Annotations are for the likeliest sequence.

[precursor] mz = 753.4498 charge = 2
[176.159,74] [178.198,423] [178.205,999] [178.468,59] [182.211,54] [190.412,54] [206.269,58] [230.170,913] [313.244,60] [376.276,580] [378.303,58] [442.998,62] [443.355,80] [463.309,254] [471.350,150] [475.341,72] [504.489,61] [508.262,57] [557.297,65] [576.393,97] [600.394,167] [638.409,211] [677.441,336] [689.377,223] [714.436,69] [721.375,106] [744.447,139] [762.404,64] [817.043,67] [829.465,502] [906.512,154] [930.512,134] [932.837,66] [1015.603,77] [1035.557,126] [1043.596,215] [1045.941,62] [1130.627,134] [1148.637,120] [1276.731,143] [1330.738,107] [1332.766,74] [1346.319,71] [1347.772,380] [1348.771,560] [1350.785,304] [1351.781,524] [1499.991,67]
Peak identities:
y1 +K[TMT6plex] 376.276
y2 +S 463.309
y3 +I 576.393
y4 +T 677.441
y6 +ND 906.512
y7 +E 1035.557
y8 +L 1148.637
b2 +K[TMT6plex]L 471.350
b3 +E 600.394
b4 +N 714.436
b5 +D 829.465
b6 +T 930.512
b7 +I 1043.596
b8 +S 1130.627
a2 443.355
a7 1015.603
precursor-H2O 2+ 744.447
whole tag 230.170
Match: K[TMT6plex]LENDTISK[TMT6plex] (medium); [TMT6plex]-KLENDTISK[TMT6plex] (very low)
Positional isomers that this scan does not fully resolve.
Species: Mus musculus; Precursor neutral mass: 1504.885 Da

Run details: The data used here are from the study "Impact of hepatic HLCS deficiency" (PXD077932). Sample species: Mus musculus. Recorded for this sample: run type: fraction series; material: liver; genotype: Hlcs floxed; time: 24 h fasted; tmt mix: eGFP-injected control and iCre-injected Hlcs liver knockout; fraction: 14. The proteins had been digested by trypsin. Fragmentation by HCD; spectra measured on Orbitrap Fusion Lumos.